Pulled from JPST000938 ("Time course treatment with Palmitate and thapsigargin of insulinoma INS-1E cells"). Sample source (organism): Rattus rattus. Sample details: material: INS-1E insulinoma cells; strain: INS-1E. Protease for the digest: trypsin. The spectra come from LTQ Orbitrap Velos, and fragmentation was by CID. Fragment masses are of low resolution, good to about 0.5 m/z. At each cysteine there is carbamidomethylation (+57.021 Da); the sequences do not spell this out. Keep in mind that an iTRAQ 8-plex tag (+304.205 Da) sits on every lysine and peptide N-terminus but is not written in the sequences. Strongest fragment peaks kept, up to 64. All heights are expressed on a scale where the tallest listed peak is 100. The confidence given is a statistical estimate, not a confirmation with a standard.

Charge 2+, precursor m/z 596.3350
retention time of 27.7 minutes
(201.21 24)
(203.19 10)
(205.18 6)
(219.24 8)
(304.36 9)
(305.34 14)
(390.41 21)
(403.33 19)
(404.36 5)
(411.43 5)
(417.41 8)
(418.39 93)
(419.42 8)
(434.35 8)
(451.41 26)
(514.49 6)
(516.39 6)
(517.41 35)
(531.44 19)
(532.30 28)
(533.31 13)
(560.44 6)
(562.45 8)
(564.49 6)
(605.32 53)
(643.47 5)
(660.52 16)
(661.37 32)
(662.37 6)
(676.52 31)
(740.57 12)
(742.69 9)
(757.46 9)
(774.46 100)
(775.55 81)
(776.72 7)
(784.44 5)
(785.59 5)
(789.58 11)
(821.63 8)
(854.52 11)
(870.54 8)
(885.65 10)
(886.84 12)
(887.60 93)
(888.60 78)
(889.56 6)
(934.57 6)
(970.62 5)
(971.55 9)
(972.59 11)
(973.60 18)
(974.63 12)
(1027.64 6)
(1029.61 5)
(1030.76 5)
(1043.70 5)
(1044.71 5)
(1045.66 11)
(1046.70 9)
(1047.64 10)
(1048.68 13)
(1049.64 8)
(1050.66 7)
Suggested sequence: INELNER
Reliability: 50%
Other possibilities: LNELNER 10%; ILEENNR 5%
Fragment matches for the leading candidate:
y2	304.36
a1	390.41
b1 or y3	418.39
y4	531.44
b2	532.30
b2 isotope	533.31
y5	660.52
b3	661.37
b3 isotope	662.37
b4-NH3 or y6-NH3	757.46
y6	774.46
b5-H2O	870.54